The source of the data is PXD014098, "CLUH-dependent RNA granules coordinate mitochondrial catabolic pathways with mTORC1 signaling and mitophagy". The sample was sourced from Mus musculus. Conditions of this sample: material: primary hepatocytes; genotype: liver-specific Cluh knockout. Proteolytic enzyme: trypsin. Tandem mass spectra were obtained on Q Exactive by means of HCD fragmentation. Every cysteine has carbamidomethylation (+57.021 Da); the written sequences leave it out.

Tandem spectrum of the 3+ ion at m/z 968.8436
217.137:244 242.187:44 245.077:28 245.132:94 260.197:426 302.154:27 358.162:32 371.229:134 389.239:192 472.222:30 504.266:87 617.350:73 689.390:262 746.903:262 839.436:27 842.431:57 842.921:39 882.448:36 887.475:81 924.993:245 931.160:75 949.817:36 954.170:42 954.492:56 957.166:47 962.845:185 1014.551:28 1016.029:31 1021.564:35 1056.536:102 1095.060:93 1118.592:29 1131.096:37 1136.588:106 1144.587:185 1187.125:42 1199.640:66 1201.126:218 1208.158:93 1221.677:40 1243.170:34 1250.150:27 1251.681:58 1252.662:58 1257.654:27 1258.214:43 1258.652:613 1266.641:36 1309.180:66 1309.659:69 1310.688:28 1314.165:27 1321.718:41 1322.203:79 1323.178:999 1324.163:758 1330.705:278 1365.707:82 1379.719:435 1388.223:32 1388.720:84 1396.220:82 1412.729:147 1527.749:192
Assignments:
  217.137 a2
  242.187 y2-H2O
  245.077 int ED
  245.132 b2
  260.197 y2
  302.154 b3
  358.162 int LDE
  371.229 y3-H2O
  389.239 y3
  472.222 b5-H2O
  504.266 y4
  617.350 y5
  689.390 y12^2
  746.903 y13^2
  842.431 b15^2
  887.475 y24^3
  924.993 y16^2
  962.845 p-H2O^3
  1016.029 b18^2
  1021.564 y9
  1056.536 b10
  1095.060 b20^2
  1144.587 b21^2
  1199.640 y21-NH3^2
  1201.126 b22^2
  1208.158 y21^2
  1221.677 y11
  1243.170 y22-NH3^2
  1250.150 b23-NH3^2
  1251.681 y22^2
  1258.652 b23^2
  1266.641 b12-NH3
  1314.165 b24-H2O^2
  1321.718 y24-H2O^2
  1322.203 y24-NH3^2
  1323.178 b24^2
  1330.705 y24^2
  1379.719 b25^2
  1396.220 y25^2
  1412.729 b13
  1527.749 b14
Peptide: IMGTSPLQIDRAEDRSIFSAVLDELK
How sure: near certain
PTMs: none
Calculated mass: 2903.5063 Da
Cleavages seen: 17 of 25
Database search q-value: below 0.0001
Protein: Carbamoyl-phosphate synthase [ammonia], mitochondrial (Cps1, Q8C196)
Residues: 1075-1100
Precursor neutral mass: 2903.509 Da